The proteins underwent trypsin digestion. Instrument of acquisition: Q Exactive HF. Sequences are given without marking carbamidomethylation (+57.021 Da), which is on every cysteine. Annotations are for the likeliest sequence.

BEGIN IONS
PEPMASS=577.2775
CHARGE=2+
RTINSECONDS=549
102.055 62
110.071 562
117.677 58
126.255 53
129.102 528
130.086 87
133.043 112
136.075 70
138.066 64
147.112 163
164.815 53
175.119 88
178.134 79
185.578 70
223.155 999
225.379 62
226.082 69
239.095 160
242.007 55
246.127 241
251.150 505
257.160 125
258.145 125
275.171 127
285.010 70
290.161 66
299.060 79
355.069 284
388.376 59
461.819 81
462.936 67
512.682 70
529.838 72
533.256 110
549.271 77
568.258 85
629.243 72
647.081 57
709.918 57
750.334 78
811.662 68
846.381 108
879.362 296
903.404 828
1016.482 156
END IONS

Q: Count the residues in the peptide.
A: 10 residues long.

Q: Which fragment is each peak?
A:
mz,ion
147.112,y1
275.171,y2
533.256,y4
846.381,y7
903.404,y8
1016.482,y9
251.150,b2
750.334,b7
129.102,y1-H2O
130.086,y1-NH3
257.160,y2-H2O
258.145,y2-NH3
290.161,b3-H2O
223.155,a2
102.055,imm. E
110.071,imm. H

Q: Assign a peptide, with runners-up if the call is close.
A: HIGPSEEEQK
Confidence in the match: 99%
Lower-ranked matches: none